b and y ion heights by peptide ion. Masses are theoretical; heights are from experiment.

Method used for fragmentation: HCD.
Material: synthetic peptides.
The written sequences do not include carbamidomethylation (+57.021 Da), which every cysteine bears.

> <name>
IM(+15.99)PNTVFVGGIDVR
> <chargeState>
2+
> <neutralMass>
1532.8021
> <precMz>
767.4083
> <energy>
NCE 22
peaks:
637.349		999 [y12++]
1273.690		660 [y12]
261.127		484 [b2]
862.478		151 [y8]
616.341		112 [y6]
710.866		82 [y13++]
274.187		70 [y2]
672.339		54 [b6]
715.410		49 [y7]
961.547		45 [y9]
1062.594		32 [y10]
918.475		29 [b8]
559.320		19 [y5]
389.214		18 [y3]
573.270		16 [b5]
819.407		14 [b7]
472.222		12 [b4]
1260.629		10 [b12]
175.119		9 [y1]
1176.637		9 [y11]
1145.602		6 [b11]
975.497		5 [b9]
502.298		5 [y4]
1359.698		3 [b13]
358.180		2 [b3]
588.822		2 [y11++]
END

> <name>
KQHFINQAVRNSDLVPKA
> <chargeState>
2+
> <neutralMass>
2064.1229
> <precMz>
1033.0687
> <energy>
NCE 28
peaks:
875.971		999 [b15++]
315.203		448 [y3]
826.437		227 [b14++]
769.895		133 [b13++]
904.992		101 [y16++]
527.355		56 [y5]
414.271		53 [y4]
924.497		51 [b16++]
654.372		47 [b5]
541.288		38 [b4]
394.220		36 [b3]
218.150		27 [y2]
END

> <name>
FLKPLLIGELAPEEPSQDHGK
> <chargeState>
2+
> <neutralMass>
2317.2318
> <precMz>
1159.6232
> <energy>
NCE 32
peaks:
1123.501		999 [y10]
768.363		659 [y7]
1493.687		502 [y14]
1194.539		390 [y11]
1307.623		308 [y12]
1029.547		280 [y19++]
341.193		263 [y3]
1606.771		240 [y15]
897.406		206 [y8]
1929.992		190 [y18]
712.476		178 [b6]
825.560		171 [b7]
1436.665		166 [y13]
965.499		140 [y18++]
147.113		122 [y1]
END